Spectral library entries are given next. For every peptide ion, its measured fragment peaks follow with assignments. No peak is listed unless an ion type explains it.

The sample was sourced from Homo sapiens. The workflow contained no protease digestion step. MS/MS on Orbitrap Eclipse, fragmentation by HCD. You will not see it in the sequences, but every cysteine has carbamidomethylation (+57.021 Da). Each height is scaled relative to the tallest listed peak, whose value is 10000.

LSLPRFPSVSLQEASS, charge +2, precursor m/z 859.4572
159.08=1307 AS internal
173.13=2705 a2
175.07=945 y2-H2O
193.08=2372 y2
201.13=3403 b2
240.10=1151 QE-H2O internal
242.15=1812 LQ internal
254.16=1011 PR internal
258.11=4131 QE internal
296.20=2676 b3-H2O
458.23=1279 SLQE internal
521.23=1125 y5
533.81=1898 b10-H2O^2+
542.82=1281 b10^2+
567.36=2175 b5
590.35=1366 b11-H2O^2+
654.38=1201 b12-H2O^2+
663.39=3125 b12^2+
684.39=934 PRFPSV internal
686.44=1584 a6
702.88=1487 y13^2+
714.44=2908 b6
719.40=1287 b13-NH3^2+
727.92=4363 b13^2+
763.43=1790 b14^2+
806.94=1102 b15^2+
898.53=2433 b8
969.60=4661 a9
997.59=8262 b9
1056.63=2362 a10
1066.62=3787 b10-H2O
1084.63=7764 b10
1169.71=6748 a11
1197.71=10000 b11
1297.77=2440 a12
1325.77=5293 b12
1404.72=3635 y13
1454.80=2708 b13
Confidence: 0.99

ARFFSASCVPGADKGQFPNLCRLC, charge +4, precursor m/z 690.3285
120.08=526 imm(F)
133.04=515 imm(C(cam))
226.12=446 PGA internal
331.67=321 b6-H2O^2+
340.68=235 b6^2+
341.15=1086 PGAD internal
384.20=505 b7^2+
455.20=369 b8-H2O^2+
466.72=401 y7^2+
469.24=577 PGADK internal
578.28=2227 y15^3+
591.31=403 b5-H2O
608.26=701 y4
680.35=1005 b6
696.85=409 y11^2+
721.35=734 y5
749.37=893 b7-H2O
754.36=479 y12^2+
767.38=832 b7
818.38=840 y14^2+
835.38=499 y6
857.92=385 y15-H2O^2+
858.40=652 y15-NH3^2+
866.92=10000 y15^2+
899.41=970 a8
916.46=382 y16^2+
927.41=2900 b8
932.44=2791 y7
998.49=1832 a9
1026.48=1914 b9
1079.51=856 y8
1264.59=1456 y10
1392.68=346 y11
1393.68=349 y11 13C
Confidence: 0.99